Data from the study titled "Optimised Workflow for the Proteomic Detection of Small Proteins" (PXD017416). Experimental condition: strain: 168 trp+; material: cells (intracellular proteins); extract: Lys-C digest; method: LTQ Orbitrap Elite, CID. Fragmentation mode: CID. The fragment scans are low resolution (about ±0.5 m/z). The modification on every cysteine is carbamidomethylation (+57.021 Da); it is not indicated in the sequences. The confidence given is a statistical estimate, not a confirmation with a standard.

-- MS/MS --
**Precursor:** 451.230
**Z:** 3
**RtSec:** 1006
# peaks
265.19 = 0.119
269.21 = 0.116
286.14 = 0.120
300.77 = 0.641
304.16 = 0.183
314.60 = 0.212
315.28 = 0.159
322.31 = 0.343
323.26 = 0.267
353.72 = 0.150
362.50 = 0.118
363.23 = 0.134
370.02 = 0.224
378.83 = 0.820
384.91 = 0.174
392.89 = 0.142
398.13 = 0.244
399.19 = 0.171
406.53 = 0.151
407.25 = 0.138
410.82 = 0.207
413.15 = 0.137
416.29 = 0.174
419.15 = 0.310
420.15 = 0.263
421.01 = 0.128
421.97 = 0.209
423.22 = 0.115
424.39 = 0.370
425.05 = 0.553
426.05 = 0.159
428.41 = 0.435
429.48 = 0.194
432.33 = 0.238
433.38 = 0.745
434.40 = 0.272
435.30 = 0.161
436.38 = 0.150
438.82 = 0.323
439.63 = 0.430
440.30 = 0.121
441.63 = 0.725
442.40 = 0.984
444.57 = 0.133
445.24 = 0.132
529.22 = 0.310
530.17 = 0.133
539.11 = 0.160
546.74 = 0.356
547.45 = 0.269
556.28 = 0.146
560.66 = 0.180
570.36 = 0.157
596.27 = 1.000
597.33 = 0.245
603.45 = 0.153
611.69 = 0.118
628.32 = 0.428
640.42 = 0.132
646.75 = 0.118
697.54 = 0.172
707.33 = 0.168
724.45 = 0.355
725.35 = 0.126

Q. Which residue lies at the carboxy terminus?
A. K, lysine.

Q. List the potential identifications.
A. CVRLVQGDYNK
Confidence: secure
Alternatives: none close

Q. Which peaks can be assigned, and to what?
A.
- 424.39: y3
- 539.11: y4
- 724.45: y6
- 416.29: b3
- 529.22: b4
- 628.32: b5
- 378.83: b6^2
- 603.45: b10^2
- 407.25: b7^2 or y3-NH3
- 546.74: y9^2 or b9^2
- 596.27: y5 or y10^2
- 530.17: b4 13C
- 725.35: y6 13C

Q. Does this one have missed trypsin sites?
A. 1, namely after R3.

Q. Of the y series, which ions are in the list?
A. y3, y4 and y6.

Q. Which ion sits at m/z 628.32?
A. It is b5 at m/z 628.32: the first 5 residues (CVRLV), charge 1+.

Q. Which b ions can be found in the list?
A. b3, b4, b5, b6 and b10.